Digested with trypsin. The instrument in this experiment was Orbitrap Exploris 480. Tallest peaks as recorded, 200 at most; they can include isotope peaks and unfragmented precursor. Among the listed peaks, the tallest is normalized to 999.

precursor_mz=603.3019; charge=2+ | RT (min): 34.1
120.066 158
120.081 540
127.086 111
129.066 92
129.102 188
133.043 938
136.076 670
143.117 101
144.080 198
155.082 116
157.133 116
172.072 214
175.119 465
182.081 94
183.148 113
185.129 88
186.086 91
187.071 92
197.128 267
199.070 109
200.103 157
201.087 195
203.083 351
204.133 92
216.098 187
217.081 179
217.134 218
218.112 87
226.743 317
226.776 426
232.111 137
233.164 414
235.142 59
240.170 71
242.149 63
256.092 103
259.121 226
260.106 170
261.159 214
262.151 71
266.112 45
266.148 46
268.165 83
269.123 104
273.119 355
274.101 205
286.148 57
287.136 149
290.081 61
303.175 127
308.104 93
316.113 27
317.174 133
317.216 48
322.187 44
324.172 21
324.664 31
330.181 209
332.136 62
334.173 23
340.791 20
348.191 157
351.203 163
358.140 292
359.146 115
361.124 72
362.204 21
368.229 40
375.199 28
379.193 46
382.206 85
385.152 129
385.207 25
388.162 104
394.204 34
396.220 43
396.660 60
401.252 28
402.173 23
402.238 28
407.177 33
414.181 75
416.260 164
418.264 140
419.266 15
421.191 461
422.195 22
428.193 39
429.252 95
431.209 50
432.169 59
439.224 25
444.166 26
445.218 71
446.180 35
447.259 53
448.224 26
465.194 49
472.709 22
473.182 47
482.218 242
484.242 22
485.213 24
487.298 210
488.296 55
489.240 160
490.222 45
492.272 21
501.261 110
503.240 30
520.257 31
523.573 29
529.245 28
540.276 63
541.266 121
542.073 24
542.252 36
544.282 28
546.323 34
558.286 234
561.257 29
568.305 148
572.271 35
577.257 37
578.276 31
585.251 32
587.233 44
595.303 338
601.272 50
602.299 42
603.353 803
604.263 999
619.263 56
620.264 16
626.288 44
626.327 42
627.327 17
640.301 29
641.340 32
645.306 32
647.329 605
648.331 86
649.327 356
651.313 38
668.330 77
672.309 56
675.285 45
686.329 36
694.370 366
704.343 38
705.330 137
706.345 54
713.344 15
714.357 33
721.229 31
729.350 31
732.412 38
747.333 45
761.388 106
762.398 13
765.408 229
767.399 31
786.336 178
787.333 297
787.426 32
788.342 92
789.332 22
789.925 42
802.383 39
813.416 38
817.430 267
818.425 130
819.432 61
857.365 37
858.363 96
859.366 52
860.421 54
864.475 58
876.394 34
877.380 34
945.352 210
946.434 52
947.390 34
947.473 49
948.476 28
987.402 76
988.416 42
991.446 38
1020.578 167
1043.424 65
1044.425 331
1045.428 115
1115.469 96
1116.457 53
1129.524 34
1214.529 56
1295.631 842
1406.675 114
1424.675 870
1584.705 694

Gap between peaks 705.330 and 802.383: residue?
A difference of 97.053 is observed; it matches proline (P), residue mass 97.053.

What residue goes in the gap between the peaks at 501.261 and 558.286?
The separation is 57.025, consistent with glycine (G) at residue mass 57.021.

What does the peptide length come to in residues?
Length: 11 residues.

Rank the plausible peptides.
LFC[Carbamidomethyl]VQGPIGNT (confidence 99%)

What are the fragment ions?
| m/z | ion |
|---|---|
| 120.07 | y1 |
| 120.08 | imm(F) |
| 133.04 | imm(C(cam)) |
| 216.10 | y2-H2O |
| 217.08 | y2-NH3 |
| 233.16 | a2 |
| 261.16 | b2 |
| 273.12 | y3-H2O |
| 274.10 | y3-NH3 |
| 421.19 | b3 |
| 422.20 | b3+i |
| 484.24 | y5-NH3 |
| 501.26 | y5 |
| 520.26 | b4 |
| 540.28 | y6-H2O |
| 541.27 | y6-NH3 |
| 558.29 | y6 |
| 668.33 | y7-H2O |
| 705.33 | b6 |
| 767.40 | y8-H2O |
| 802.38 | b7 |

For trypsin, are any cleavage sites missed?
Zero.

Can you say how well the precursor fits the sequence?
The theoretical m/z is 603.3028, which gives an error of -1.5 ppm.

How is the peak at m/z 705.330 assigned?
For m/z 705.330, the assignment is b6: the first 6 residues (LFCVQG), charge 1+.